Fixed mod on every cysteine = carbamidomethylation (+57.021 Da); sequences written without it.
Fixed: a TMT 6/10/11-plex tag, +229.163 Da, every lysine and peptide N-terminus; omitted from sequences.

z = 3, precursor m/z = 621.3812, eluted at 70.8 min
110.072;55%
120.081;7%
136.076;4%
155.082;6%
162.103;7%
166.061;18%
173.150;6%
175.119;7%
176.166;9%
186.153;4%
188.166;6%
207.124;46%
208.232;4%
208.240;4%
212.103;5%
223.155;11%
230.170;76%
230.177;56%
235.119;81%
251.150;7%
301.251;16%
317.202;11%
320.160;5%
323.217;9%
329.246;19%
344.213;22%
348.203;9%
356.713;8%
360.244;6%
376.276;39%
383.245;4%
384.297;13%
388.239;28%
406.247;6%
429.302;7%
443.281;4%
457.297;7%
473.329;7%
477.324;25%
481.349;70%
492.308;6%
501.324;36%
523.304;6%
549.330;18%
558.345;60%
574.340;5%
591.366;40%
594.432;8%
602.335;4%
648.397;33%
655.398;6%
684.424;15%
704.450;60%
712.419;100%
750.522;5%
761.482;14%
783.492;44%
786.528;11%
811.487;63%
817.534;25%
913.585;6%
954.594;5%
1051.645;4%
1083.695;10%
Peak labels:
m/z 376.276: y1
m/z 477.324: y2
m/z 591.366: y3
m/z 704.450: y4
m/z 817.534: y5
m/z 954.594: y6
m/z 1051.645: y7
m/z 317.202: b1
m/z 388.239: b2
m/z 501.324: b3
m/z 558.345: b4
m/z 655.398: b5
m/z 712.419: b6
m/z 811.487: b7
m/z 523.304: b9++
m/z 574.340: y3-NH3
m/z 344.213: y4-NH3++
m/z 360.244: a2
m/z 473.329: a3
m/z 684.424: a6
m/z 783.492: a7
m/z 155.082: internal GP
m/z 207.124: internal PH-CO
m/z 212.103: internal GPG
m/z 223.155: internal HI-CO
m/z 235.119: internal PH
m/z 251.150: internal HI
m/z 348.203: internal PHI
m/z 110.072: immonium H
m/z 230.170: whole tag
Ranked matches: {"SALGPGVPHIINTK": "confident, 99%"}
Error: +1.4 ppm | Explained intensity: 68% | Backbone bonds with an ion: 13 of 13 | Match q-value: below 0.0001 | Protein: DNA-directed RNA polymerase I subunit RPA49 (POLR1E, Q9GZS1) | Position in protein: 296-309 | Species: Homo sapiens | Stretches of unproven order: none

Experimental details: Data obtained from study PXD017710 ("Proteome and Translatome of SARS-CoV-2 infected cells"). Taxon: Homo sapiens. Conditions of this sample: run type: fraction series; material: cells; fraction: 7. Proteins were digested with trypsin. Measured on Q Exactive HF (HCD).